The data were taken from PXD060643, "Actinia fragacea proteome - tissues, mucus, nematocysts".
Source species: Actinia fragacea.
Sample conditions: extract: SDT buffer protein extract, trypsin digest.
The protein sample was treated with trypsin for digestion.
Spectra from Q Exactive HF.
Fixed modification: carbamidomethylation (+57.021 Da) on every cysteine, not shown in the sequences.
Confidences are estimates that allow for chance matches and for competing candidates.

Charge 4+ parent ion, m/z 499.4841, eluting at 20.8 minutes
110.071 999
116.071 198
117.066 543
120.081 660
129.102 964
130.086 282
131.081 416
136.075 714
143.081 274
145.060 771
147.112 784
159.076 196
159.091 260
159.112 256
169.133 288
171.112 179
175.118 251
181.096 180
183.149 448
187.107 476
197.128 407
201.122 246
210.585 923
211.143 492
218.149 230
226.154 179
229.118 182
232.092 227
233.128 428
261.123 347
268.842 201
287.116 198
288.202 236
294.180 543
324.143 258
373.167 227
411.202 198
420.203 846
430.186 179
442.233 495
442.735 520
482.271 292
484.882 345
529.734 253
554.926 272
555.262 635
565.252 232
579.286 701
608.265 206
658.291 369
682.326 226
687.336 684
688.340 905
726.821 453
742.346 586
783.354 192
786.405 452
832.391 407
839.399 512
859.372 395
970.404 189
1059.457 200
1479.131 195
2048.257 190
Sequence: SGSTPLHWAAQGGHTECAK
Chance of being right: 0.99
Chemical formula: C84H127N27O28S; Calculated monoisotopic mass: 1993.9065 Da; Precursor error: +0.4 ppm; Share of listed intensity explained: 34%; Backbone bonds with an ion: 13 of 18; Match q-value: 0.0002; Neutral mass: 1993.907 Da; Order not shown by the fragments: S1-G2, A10-Q11, T15-C17
Labelled peaks: immonium H = 110.07 | y1-H2O = 129.10 | y1 = 147.11 | b2 = 145.06 | a2 = 117.07 | y13(2+) = 726.82 | y8 = 859.37 | y12(2+) = 658.29 | y13(3+) = 484.88 | y1-NH3 = 130.09 | y15(3+) = 554.93 | immonium W = 159.09 | y10(2+) = 529.73 | y2-NH3 = 201.12 | y11(2+) = 565.25 | y2 = 218.15 | y6(2+) = 373.17 | b3 = 232.09 | y5 = 608.27 | y14(2+) = 783.35 | y9-NH3 = 970.40 | b5 = 430.19